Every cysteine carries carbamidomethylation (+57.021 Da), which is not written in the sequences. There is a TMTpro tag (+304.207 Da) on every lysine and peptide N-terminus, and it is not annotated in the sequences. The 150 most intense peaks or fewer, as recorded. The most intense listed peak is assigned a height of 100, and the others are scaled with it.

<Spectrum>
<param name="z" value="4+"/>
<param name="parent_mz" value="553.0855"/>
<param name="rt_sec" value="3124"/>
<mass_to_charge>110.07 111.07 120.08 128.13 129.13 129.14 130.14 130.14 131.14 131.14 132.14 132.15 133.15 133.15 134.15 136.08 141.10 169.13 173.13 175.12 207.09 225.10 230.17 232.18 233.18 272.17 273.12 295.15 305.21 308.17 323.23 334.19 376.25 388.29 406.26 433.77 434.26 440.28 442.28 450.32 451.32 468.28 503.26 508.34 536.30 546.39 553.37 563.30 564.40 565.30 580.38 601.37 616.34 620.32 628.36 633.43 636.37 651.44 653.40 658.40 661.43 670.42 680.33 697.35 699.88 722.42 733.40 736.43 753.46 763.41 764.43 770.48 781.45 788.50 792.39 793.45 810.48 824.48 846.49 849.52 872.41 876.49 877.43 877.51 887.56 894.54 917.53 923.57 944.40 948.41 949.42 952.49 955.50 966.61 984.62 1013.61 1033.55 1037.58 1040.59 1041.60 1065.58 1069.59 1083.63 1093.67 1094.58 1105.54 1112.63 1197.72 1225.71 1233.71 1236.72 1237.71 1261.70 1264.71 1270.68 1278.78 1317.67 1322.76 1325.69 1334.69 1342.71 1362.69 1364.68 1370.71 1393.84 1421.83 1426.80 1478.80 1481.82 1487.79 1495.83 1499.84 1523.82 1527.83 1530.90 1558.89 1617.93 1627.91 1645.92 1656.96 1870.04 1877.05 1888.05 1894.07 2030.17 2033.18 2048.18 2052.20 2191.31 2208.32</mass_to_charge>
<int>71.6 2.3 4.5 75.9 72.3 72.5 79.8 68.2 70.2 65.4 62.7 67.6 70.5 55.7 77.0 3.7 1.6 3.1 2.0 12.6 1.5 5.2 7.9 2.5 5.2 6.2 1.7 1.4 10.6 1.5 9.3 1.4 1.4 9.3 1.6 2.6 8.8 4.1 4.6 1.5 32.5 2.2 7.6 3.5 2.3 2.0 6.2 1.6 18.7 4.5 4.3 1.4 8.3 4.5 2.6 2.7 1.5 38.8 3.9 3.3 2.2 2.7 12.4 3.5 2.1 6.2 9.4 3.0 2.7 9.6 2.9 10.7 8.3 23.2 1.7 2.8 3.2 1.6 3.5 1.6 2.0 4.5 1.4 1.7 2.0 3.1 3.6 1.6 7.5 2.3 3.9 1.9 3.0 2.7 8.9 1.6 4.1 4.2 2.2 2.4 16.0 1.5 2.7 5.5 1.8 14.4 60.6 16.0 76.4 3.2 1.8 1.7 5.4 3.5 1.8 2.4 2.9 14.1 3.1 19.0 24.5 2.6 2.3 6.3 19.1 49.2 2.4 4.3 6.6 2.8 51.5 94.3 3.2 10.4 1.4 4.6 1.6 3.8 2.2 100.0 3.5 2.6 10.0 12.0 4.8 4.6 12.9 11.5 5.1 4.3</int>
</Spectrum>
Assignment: EMDKLPVHSIK (0.99)
Formula: C81[13C]21H172N18[15N]6O26S
Monoisotopic mass: 2208.3122 Da
Precursor mass error: +0.3 ppm
Backbone bonds with an ion: 10 of 10
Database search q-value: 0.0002
From protein: General transcription factor IIIC subunit 4 (Gtf3c4, A0A8I6AGY8)
Position in protein: 361-371
Species: Rattus norvegicus
Precursor neutral mass: 2208.313 Da
Peak annotations:
mz,ion
110.07,imm H
111.07,imm H+i
128.13,reporter
129.13,reporter
129.14,reporter
130.14,reporter
130.14,reporter
131.14,reporter
131.14,reporter
132.14,reporter
132.15,reporter
133.15,reporter
133.15,reporter
134.15,reporter
305.21,cleaved tag
334.19,internal PVH
406.26,a1
434.26,b1
451.32,y1
546.39,y2-H2O
564.40,y2
565.30,b2
633.43,y3-H2O
651.44,y3
661.43,internal DKL
680.33,b3
770.48,y4-H2O
788.50,y4
887.56,y5
966.61,y6-H2O
984.62,y6
1112.63,b4
1197.72,a5
1225.71,b5
1322.76,b6
1393.84,a7
1421.83,b7
1530.90,a8
1558.89,b8
1617.93,a9
1627.91,b9-H2O
1645.92,b9

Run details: Taxon: Rattus norvegicus. Sample conditions: material: hippocampus; time: aged (70 weeks old at start); tmt mix: ethanol gavage and water gavage rats; fraction: 9. The protease used was trypsin. Recorded on Q Exactive HF.